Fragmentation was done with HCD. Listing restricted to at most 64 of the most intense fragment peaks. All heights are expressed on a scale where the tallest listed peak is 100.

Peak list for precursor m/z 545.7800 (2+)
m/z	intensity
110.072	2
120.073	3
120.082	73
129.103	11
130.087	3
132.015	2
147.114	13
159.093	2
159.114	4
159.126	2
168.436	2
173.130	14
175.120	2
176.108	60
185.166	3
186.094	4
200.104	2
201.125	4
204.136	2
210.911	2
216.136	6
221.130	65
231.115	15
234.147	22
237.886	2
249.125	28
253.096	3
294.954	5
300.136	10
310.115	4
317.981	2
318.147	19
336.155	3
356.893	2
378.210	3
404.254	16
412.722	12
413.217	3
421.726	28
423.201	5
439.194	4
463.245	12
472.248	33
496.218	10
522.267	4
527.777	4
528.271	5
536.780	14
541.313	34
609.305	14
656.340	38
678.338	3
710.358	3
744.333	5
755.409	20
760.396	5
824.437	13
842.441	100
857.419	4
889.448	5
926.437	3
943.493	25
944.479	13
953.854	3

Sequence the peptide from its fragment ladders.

At charge 2+, a precursor m/z of 545.7800 gives a neutral mass of 1089.545 Da.

The y ions, taken from the C-terminus, build up from water plus a proton (19.018):
y1 147.114: +128.096 = K
y2 234.147: +87.033 = S
y4 404.254: +170.107 = possibly A + V, or G + L/I
y5 541.313: +137.059 = H
y6 656.340: +115.027 = D
y7 755.409: +99.069 = V
y8 842.441: +87.032 = S
y9 943.493: +101.052 = T
Beyond the last y ion, up to the whole peptide (MH+): 147.06 = F

b series, N-terminal end first, starting from the mass of a proton (1.007):
b2 249.125: +248.118 = possibly F + T
b3 336.155: +87.030 = S
b 744.333: +408.178 = a gap that this step does not resolve
b 857.419: +113.086 = L/I
Final b -> MH+ less water: 215.12 = possibly K + S

From b 744.333, y 404.254 and the neutral mass: 57.03 = G

FTSVDHGISK is the matched peptide, and its calculated mass is 1089.545 Da. The masses do not tell L from I, so that choice is not read from the ladders.

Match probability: 90%
Fragment ions:
| m/z | ion |
|---|---|
| 110.072 | immonium H |
| 120.082 | immonium F |
| 129.103 | y1-H2O |
| 130.087 | y1-NH3 |
| 147.114 | y1 |
| 173.130 | int IS-CO |
| 201.125 | int IS |
| 216.136 | y2-H2O |
| 221.130 | a2 |
| 231.115 | b2-H2O |
| 234.147 | y2 |
| 249.125 | b2 |
| 253.096 | int DH |
| 310.115 | int DHG |
| 318.147 | b3-H2O |
| 336.155 | b3 |
| 378.210 | y7²⁺ |
| 404.254 | y4 |
| 412.722 | y8-H2O²⁺ |
| 413.217 | y8-NH3²⁺ |
| 421.726 | y8²⁺ |
| 423.201 | int DHGI |
| 439.194 | int SVDH |
| 463.245 | y9-H2O²⁺ |
| 472.248 | y9²⁺ |
| 536.780 | p-H2O²⁺ |
| 541.313 | y5 |
| 656.340 | y6 |
| 744.333 | b7 |
| 755.409 | y7 |
| 824.437 | y8-H2O |
| 842.441 | y8 |
| 857.419 | b8 |
| 926.437 | b9-H2O |
| 943.493 | y9 |